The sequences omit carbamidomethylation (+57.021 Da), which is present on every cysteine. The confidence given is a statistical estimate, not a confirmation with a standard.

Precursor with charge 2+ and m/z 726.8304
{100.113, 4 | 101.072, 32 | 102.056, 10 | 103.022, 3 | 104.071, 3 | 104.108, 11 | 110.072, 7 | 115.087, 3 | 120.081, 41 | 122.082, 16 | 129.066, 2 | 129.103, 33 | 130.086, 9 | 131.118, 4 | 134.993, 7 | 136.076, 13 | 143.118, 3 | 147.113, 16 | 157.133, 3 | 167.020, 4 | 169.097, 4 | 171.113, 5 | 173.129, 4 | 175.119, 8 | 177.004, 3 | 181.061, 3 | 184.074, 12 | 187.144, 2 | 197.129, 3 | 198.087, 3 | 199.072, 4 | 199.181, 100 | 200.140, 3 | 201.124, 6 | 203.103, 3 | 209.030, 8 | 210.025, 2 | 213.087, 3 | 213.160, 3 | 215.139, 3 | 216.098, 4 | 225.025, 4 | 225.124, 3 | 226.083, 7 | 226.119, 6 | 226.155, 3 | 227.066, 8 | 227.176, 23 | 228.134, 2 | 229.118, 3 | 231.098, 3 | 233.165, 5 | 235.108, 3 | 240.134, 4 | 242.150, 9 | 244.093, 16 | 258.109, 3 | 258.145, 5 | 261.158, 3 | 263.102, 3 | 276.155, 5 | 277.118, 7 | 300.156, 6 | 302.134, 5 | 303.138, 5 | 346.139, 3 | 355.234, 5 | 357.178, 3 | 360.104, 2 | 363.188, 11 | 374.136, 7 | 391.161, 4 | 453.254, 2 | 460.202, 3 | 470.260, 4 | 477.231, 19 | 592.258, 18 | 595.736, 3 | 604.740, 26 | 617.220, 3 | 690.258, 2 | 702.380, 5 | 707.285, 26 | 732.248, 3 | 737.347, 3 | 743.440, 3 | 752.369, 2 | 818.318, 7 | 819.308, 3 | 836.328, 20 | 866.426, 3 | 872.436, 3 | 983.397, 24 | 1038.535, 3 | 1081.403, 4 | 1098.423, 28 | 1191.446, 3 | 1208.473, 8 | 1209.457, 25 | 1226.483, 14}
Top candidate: LIQDFEDDNSEK (firm)
PTMs: none
Elemental formula: C61H93N15O26
Calculated mass: 1451.6416 Da
Precursor error: +3.2 ppm
Backbone bonds with an ion: 10 of 11
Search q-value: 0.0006
Residues the ladder does not order: none
Peaks accounted for: immonium Q (101.072) | immonium E (102.056) | immonium F (120.081) | y1-H2O (129.103) | y1-NH3 (130.086) | y1 (147.113) | a2 (199.181) | QD-CO internal (216.098) | b2 (227.176) | DF-CO internal (235.108) | IQ internal (242.150) | QD internal (244.093) | y2-H2O (258.145) | DF internal (263.102) | y2 (276.155) | FE internal (277.118) | b3 (355.234) | IQD internal (357.178) | EDD internal (360.104) | y3 (363.188) | QDF internal (391.161) | y4-NH3 (460.202) | b4 (470.260) | y4 (477.231) | y5 (592.258) | y10-H2O++ (604.740) | y6-NH3 (690.258) | y6 (707.285) | y7-H2O (818.318) | y7-NH3 (819.308) | y7 (836.328) | y8 (983.397) | y9-NH3 (1081.403) | y9 (1098.423) | y10-H2O (1208.473) | y10-NH3 (1209.457) | y10 (1226.483)

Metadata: Species: Macrostomum lignano. Sample conditions: strain: DV1. The sample was digested using trypsin. Note that the data were acquired on Q Exactive with HCD fragmentation.